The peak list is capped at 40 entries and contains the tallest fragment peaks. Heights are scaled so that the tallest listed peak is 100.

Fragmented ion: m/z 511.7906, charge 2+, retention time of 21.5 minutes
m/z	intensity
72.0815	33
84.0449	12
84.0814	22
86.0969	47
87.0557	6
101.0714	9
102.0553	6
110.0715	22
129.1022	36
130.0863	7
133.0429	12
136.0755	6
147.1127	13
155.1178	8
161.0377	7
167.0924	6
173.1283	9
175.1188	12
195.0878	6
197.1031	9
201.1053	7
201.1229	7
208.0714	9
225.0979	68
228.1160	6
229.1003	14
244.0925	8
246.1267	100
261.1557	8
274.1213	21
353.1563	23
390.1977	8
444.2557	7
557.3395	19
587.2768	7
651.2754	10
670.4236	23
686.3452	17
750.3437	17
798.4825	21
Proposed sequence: SHQIIATPR
Confidence: 0.99
PTMs: none
Elemental formula: C44H75N15O13
Calculated mass: 1021.5669 Da
Mass error: -0.2 ppm
Source protein: Cytochrome P450 2F3-like (LOC115594938, A0A671WVC7)
Location: 514-522
Protein's organism: Sparus aurata
Order not fixed by the main ion series: S1-H2, A6-P8
Fragment ions: 84.0449 imm Q-NH3, 86.0969 imm L/I, 101.0714 imm Q, 110.0715 imm H, 175.1188 y(1), 197.1031 a(2), 225.0979 b(2), 353.1563 b(3), 444.2557 y(4), 557.3395 y(5), 670.4236 y(6), 798.4825 y(7)
Probably co-isolated: C(+57.02)IVNM(+15.99)EGGK (2+, m/z 512.23): 147.1127 y(1), 261.1557 y(3), 274.1213 b(2), 390.1977 y(4), 651.2754 y(6), 750.3437 y(7)

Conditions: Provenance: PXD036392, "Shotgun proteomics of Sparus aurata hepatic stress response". Taxonomy: Sparus aurata. Protease used: trypsin. Mass spectrometer used: Q Exactive.